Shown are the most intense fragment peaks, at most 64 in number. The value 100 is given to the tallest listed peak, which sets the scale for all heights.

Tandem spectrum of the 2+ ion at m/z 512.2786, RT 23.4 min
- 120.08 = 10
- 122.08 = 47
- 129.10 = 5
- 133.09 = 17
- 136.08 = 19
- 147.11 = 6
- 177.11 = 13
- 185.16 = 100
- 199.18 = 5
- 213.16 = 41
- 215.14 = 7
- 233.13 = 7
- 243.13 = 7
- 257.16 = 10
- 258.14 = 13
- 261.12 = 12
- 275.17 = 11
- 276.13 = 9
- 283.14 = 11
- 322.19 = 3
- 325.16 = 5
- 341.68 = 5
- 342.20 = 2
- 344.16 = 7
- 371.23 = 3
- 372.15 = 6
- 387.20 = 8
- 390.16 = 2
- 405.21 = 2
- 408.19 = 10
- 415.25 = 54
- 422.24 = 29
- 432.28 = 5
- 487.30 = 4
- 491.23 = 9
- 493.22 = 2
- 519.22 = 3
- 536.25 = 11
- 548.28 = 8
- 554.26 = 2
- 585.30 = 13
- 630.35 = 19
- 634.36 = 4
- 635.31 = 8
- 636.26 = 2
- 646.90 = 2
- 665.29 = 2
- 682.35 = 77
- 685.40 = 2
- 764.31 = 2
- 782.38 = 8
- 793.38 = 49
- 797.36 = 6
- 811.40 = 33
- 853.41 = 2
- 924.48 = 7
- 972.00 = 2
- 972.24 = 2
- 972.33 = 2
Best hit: VIEPYFQK
Match probability: 99%
Alternatives: none
Theoretical neutral mass: 1022.5437 Da; Matched intensity: 65%; Source protein: DNA-dependent ATPase (SS50377_15114, V6LWA5); Residues: 745-752; Measured neutral mass: 1022.543 Da
Interpreted peaks:
y1 147.11
y2 275.17
y3 422.24
y4 585.30
y5 682.35
y5(2+) 341.68
y6 811.40
y7 924.48
b2 213.16
b3 342.20
y1-18 129.10
y2-18 257.16
y2-17 258.14
y3-17 405.21
y6-18 793.38
a2 185.16
int. IE-28 215.14
int. PY-28 233.13
int. IE 243.13
int. PY 261.12
int. FQ 276.13
int. EPY-18 372.15
int. EPY 390.16
int. PYF 408.19
int. PYFQ 536.25
immonium F 120.08
immonium Y 136.08
Probably co-isolated: NGAFSPEFR, charge 2, m/z 512.75; its peaks: y2 322.19, y4 548.28, y5 635.31, y6 782.38, y7 853.41

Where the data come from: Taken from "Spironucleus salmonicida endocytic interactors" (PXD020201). The sample material stems from Spironucleus salmonicida. Conditions of this sample: extract: native anti-HA co-immunoprecipitation eluate. The protease used was trypsin. Run on Orbitrap Fusion Lumos.